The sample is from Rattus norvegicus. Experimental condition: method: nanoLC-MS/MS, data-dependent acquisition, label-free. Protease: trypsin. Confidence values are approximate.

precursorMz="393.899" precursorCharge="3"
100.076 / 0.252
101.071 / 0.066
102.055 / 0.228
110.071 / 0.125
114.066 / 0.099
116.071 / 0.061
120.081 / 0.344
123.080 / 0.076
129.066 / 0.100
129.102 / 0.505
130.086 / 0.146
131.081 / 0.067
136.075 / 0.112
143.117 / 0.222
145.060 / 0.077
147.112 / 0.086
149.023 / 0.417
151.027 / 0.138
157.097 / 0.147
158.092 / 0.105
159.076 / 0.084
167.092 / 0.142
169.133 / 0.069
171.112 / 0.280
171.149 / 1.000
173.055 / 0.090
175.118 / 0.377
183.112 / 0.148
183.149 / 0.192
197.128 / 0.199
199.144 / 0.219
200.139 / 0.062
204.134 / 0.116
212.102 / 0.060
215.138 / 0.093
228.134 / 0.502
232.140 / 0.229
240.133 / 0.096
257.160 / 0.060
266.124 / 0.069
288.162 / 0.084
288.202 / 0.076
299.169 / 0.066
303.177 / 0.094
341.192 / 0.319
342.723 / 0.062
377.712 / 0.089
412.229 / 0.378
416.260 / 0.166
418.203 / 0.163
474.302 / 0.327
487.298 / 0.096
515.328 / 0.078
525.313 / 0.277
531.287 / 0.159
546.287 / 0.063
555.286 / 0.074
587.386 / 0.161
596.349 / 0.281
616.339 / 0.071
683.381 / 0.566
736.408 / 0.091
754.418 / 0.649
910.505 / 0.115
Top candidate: VVAGVASALAH[Carbamidomethyl]K [moderate]
Assigned peaks: 147.112: y1, 341.192: y2, 412.229: y3, 525.313: y4, 596.349: y5, 683.381: y6, 754.418: y7, 377.712: y7^2, 910.505: y9, 199.144: b2, 129.102: y1-H2O, 130.086: y1-NH3, 736.408: y7-H2O, 171.149: a2, 228.134: int(VAG), 299.169: int(AGVA), 110.071: H immonium